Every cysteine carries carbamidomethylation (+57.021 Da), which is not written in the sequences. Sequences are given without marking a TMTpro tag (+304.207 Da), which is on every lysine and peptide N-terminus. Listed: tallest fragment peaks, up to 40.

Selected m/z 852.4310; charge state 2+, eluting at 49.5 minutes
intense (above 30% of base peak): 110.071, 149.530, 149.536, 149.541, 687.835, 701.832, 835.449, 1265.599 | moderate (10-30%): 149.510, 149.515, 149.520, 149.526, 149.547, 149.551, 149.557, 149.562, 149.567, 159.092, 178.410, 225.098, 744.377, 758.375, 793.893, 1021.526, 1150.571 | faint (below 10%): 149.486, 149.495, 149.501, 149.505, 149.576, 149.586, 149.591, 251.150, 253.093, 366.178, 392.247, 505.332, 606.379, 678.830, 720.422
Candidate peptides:
  SLTNDWEDHLAV [0.99]
Modified residues: only the fixed ones | Calculated mass: 1702.8487 Da | Error: -0.7 ppm | Matched intensity: 48% | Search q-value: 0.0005 | Neutral mass: 1702.847 Da
Fragment matches:
b1: 392.25
b2: 505.33
b3: 606.38
b4: 720.42
b5: 835.45
b6: 1021.53
b7: 1150.57
b8: 1265.60
b9^2+: 701.83
b10^2+: 758.38
b11^2+: 793.89
DH-CO internal: 225.10
HL internal: 251.15
DH internal: 253.09
DHL internal: 366.18
Imm-H: 110.07
Imm-W: 159.09

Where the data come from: The specimen is from Homo sapiens. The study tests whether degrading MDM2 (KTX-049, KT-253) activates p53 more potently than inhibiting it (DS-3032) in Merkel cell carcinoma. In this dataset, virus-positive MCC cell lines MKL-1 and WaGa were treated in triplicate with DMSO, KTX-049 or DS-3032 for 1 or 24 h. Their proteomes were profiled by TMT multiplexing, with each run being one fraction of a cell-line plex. Digestion protease: trypsin. Acquired on Orbitrap Fusion Lumos with HCD.